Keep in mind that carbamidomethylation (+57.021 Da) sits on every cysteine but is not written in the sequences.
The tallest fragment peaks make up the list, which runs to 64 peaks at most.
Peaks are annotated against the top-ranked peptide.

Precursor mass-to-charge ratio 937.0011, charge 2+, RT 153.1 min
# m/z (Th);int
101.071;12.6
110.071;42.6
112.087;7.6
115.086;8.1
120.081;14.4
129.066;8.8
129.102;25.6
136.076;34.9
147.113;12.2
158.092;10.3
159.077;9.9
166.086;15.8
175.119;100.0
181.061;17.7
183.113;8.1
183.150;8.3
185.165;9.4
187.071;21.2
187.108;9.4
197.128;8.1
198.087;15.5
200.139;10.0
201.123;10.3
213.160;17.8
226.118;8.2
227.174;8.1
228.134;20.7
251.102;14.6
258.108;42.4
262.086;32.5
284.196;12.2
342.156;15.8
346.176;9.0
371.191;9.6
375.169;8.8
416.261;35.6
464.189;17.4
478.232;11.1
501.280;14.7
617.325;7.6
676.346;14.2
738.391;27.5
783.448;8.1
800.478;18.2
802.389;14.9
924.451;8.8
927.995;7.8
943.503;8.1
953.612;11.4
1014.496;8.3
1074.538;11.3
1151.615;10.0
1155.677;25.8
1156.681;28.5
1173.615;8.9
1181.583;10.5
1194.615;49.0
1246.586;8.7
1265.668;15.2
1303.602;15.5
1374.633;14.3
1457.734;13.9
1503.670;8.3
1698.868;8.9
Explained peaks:
- 175.119: y1+ +R
- 416.261: y4+ +AAV
- 800.478: y7+ +RVE
- 251.102: b2+ +YS
- 478.232: b4+ +LN
- 1457.734: b13+
- 1698.868: b16+ +AAV
- 158.092: y1-NH3+
- 783.448: y7-NH3+
- 1194.615: y11-NH3+
- 1265.668: y12-NH3+
- 346.176: b3-H2O+
- 927.995: parent-H2O++
- 101.071: immonium Q
- 112.087: immonium R-NH3
- 136.076: immonium Y
Ranked matches:
  YSLNLAPQADRVEAAVR, probable, 90%
Formula: C81H133N25O26 | Intensity explained: 34% | Bonds covered: 5 of 16 | Protein match: 3-isopropylmalate dehydrogenase 2 (leuB2, Q7WKH4) | Taxon: Bordetella bronchiseptica | Order not fixed by the main ion series: Y1-S2, L3-N4, L5-D10, R11-E13, A14-V16
Apparently also in the isolation window: DAALEAGGDGNNILVCER/2 at m/z 937.44, with b2+ 187.071, b3+ 258.108, b4+ 371.191, y3+ 464.189, y5+ 676.346, y9+ 1074.538, y11+ 1246.586, y12+ 1303.602, y13+ 1374.633

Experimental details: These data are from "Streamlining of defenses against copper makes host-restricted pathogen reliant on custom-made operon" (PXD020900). Sample from Bordetella bronchiseptica. The sample: material: cells; medium: Stainer-Scholte medium. The enzyme used for digestion was trypsin. Instrument: Q Exactive.